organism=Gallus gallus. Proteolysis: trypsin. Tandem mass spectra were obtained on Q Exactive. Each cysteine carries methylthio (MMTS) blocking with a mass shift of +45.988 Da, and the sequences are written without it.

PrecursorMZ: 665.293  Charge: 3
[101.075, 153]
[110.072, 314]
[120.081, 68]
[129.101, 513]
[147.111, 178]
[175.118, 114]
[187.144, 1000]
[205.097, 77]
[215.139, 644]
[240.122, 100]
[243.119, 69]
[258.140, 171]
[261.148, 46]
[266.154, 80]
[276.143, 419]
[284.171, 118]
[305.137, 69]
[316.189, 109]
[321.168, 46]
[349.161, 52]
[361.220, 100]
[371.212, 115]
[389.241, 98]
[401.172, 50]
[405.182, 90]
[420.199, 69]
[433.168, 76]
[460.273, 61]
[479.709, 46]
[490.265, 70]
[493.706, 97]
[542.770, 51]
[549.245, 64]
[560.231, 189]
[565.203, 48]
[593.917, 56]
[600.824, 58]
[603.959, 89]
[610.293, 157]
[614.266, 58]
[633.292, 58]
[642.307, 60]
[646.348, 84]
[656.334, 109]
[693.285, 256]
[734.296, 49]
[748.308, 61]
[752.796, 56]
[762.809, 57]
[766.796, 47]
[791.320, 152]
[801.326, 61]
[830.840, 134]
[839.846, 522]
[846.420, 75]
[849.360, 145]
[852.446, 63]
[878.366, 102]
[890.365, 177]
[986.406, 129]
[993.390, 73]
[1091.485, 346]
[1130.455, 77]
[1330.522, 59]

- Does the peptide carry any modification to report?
  Negative.

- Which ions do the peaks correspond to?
  110.072 [H immonium] | 129.101 [y1-H2O] | 147.111 [y1] | 187.144 [a2] | 215.139 [b2] | 284.171 [y2] | 316.189 [b3] | 349.161 [internal PGGH] | 420.199 [internal PGGHA] | 433.168 [y3] | 549.245 [internal PGGHAE] | 560.231 [y15+++] | 593.917 [y16+++] | 693.285 [y5] | 734.296 [y12++] | 762.809 [y13++] | 791.320 [y14++] | 830.840 [y15-H2O++] | 839.846 [y15++] | 846.420 [b9-H2O] | 878.366 [y7] | 890.365 [y16++] | 993.390 [y8] | 1130.455 [y9] | 1330.522 [y11]

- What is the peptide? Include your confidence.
  TLTPGGHAEHDGQPYCHK
P(correct): 0.99
Also possible: none close